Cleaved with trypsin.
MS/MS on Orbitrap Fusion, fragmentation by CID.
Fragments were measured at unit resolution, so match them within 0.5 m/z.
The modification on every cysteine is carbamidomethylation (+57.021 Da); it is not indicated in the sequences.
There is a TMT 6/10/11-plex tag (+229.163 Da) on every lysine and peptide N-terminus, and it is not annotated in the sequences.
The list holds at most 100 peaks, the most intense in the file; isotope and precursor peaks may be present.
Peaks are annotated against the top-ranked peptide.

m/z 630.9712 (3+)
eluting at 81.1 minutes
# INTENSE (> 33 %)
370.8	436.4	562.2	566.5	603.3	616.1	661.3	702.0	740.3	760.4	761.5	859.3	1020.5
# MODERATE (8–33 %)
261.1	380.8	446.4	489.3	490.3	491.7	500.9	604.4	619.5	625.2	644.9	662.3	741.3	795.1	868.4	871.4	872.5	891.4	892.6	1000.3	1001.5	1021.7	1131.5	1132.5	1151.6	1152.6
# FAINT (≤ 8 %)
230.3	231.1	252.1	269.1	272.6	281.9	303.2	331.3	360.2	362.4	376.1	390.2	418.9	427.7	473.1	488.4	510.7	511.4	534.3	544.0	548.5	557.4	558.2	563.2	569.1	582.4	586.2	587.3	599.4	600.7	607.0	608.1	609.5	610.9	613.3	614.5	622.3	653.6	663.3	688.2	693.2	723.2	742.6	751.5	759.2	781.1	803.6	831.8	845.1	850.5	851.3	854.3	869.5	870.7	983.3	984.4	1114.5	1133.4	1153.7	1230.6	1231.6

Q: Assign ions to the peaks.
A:
* 303.2 = y2
* 370.8 = y5^2+
* 380.8 = b5^2+
* 390.2 = b1
* 436.4 = y6^2+
* 446.4 = b6^2+
* 489.3 = y3
* 490.3 = y3 isotope
* 491.7 = y7-H2O^2+
* 500.9 = y7^2+
* 510.7 = b7^2+
* 534.3 = a3
* 562.2 = b3
* 563.2 = b3 isotope
* 566.5 = y8^2+
* 586.2 = y4-NH3
* 587.3 = y4-NH3 isotope
* 603.3 = y4
* 604.4 = y4 isotope
* 616.1 = y9^2+
* 625.2 = precursor-H2O^3+
* 644.9 = b9^2+
* 661.3 = b4
* 662.3 = b4 isotope
* 702.0 = b10^2+
* 740.3 = y5
* 741.3 = y5 isotope
* 751.5 = y12^2+
* 760.4 = b5
* 761.5 = b5 isotope
* 795.1 = b11^2+
* 859.3 = b12^2+
* 871.4 = y6
* 872.5 = y6 isotope
* 891.4 = b6
* 892.6 = b6 isotope
* 1000.3 = y7
* 1020.5 = b7
* 1021.7 = b7 isotope
* 1131.5 = y8
* 1132.5 = y8 isotope
* 1151.6 = b8
* 1152.6 = b8 isotope
* 1230.6 = y9
* 1231.6 = y9 isotope

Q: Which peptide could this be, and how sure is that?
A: CTAVVMEMHNWQR
ID confidence: near certain, 99%